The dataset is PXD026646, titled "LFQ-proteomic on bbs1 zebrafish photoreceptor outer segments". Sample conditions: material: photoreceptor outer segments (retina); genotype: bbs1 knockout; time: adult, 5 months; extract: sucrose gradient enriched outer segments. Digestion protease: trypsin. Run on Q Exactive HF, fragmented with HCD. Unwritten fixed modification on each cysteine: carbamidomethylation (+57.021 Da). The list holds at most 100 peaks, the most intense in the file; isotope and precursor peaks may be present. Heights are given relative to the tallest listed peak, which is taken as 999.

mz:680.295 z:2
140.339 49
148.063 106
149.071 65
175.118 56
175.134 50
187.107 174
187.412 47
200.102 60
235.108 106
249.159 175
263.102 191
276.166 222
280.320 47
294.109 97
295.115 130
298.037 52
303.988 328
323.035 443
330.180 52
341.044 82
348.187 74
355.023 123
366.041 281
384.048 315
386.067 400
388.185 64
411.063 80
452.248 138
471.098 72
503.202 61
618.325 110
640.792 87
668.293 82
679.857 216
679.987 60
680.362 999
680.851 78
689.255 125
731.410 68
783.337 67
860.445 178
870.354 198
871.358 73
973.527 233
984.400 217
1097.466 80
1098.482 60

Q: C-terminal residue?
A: Arginine [R].

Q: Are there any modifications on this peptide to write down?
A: The answer is no.

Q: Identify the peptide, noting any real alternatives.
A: FDLNSDNYDTR 0.99

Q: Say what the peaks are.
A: 276.166 [y(2)]; 984.400 [y(8)]; 870.354 [y(7)]; 263.102 [b(2)]; 235.108 [a(2)]; 668.293 [y(5)]; 1097.466 [y(9)]; 348.187 [a(3)]; 871.358 [y(7) isotope]; 783.337 [y(6)]; 175.118 [y(1)]

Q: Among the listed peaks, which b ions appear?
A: b2.

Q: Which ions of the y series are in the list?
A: y1, y2, y5, y6, y7, y8 and y9.